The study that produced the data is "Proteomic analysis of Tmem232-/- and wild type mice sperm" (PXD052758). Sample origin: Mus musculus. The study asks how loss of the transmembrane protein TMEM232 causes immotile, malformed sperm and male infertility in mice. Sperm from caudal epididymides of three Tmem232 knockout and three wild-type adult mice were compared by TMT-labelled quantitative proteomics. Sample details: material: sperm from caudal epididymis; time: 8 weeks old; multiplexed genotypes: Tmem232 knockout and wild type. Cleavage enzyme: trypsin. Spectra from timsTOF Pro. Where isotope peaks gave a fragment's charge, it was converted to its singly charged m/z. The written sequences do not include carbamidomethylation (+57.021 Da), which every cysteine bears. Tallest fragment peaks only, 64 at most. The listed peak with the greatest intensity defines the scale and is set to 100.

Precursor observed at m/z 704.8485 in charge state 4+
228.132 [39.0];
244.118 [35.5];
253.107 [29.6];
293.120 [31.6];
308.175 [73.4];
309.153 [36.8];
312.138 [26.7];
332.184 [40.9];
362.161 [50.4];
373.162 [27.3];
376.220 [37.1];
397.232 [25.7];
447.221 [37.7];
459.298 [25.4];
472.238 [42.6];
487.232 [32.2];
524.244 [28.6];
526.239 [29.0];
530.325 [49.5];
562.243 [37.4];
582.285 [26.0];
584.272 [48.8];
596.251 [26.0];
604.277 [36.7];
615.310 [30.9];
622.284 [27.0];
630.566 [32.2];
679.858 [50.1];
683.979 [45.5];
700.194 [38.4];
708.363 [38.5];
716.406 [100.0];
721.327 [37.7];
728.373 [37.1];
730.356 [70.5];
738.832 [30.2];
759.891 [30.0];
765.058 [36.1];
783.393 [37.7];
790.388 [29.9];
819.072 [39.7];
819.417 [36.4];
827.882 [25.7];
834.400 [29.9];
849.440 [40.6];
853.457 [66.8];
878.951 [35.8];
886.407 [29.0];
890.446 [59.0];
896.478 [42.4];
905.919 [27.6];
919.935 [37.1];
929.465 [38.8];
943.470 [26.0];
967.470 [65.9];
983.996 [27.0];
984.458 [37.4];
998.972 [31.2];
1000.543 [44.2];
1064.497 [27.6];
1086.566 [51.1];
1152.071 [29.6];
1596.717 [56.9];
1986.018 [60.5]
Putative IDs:
* FDVYLGHNPAGTSTQDLFHWAQLAK - fairly high
PTMs: none
Elemental formula: C130H186N34O37
Precursor mass error: -2.5 ppm
Intensity explained: 18%
Source protein: Gastric triacylglycerol lipase (Lipf, Q9CPP7)
Assignments:
459.298,y4
530.325,y5
716.406,y6
853.457,y7
1000.543,y8
819.072,y22^3
890.446,y24^3
878.951,y16-NH3^2
983.996,y18-H2O^2